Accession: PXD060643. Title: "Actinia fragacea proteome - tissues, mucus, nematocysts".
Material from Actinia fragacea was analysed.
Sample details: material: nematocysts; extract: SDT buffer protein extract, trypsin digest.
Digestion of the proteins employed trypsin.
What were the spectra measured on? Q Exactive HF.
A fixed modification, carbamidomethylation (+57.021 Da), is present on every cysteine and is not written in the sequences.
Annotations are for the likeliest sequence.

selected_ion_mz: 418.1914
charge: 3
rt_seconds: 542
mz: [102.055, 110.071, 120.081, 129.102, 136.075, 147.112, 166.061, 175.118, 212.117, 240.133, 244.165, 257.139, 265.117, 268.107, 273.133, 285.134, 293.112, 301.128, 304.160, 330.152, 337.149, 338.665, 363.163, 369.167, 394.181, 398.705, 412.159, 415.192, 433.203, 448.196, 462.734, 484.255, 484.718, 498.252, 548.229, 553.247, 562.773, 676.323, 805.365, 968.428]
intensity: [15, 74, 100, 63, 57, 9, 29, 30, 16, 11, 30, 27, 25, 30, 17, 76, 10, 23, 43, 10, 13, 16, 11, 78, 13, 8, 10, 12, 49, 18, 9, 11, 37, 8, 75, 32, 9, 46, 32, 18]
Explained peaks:
ion	m/z
y1 +R	175.12
y2 +E	304.16
y3 +E	433.20
y4 +D	548.23
y5 +K	676.32
y5²⁺	338.67
y6 +E	805.37
y7 +Y	968.43
y7²⁺	484.72
y8²⁺ +H	553.25
y8³⁺	369.17
b2 +FH	285.13
b3 +Y	448.20
y3-H2O	415.19
y5-NH3²⁺	330.15
y6-H2O²⁺	394.18
a2	257.14
internal-YE-CO	265.12
internal-HY-CO	273.13
internal-YE	293.11
internal-HY	301.13
E immonium	102.06
H immonium	110.07
F immonium	120.08
Y immonium	136.08
Matches:
1. FHYEKDEER [very high, 99%]
Modified residues: none
Monoisotopic mass: 1251.5520 Da
Precursor error: +0.3 ppm
Share of listed intensity explained: 78%
Bonds covered: 8 of 8
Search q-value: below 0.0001